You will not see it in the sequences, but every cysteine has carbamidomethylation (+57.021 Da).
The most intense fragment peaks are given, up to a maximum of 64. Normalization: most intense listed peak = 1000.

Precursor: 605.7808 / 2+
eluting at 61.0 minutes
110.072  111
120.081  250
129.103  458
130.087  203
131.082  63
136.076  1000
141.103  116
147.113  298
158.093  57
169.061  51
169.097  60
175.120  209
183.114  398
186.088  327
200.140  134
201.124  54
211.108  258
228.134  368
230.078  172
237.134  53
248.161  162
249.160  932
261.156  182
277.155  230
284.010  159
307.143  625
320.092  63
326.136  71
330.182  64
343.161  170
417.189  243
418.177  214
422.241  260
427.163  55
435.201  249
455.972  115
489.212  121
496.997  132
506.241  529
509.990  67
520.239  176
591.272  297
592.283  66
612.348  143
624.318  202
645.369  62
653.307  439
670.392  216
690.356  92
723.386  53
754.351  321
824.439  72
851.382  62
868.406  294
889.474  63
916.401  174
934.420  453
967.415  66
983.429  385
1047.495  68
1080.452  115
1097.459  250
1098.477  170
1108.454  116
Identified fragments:
147.113  y1 +K
307.143  y2 +C
435.201  y3 +Q
506.241  y4 +A
653.307  y5 +F
754.351  y6 +T
868.406  y7 +N
983.429  y8 +D
1097.459  y9 +N
228.134  b2 +LN
343.161  b3 +D
129.103  y1-H2O
130.087  y1-NH3
417.189  y3-H2O
418.177  y3-NH3
489.212  y4-NH3
1080.452  y9-NH3
211.108  b2-NH3
326.136  b3-NH3
200.140  a2
120.081  F immonium
ID: LNDNTFAQCK - 0.99
Chemical formula: C50H79N15O18S; Calculated mass: 1209.5448 Da; Precursor mass error: +1.8 ppm; Intensity explained: 44%; From protein: D-3-phosphoglycerate dehydrogenase (PHGDH, O43175); Residues: 217-226; Observed mass: 1209.547 Da; Residues whose order the peaks leave open: none

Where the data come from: In terms of species, the sample is from Homo sapiens. The sample: strain: HEK293T; material: cells; method: Q Exactive, data-dependent MS/MS. The spectra were recorded with HCD fragmentation.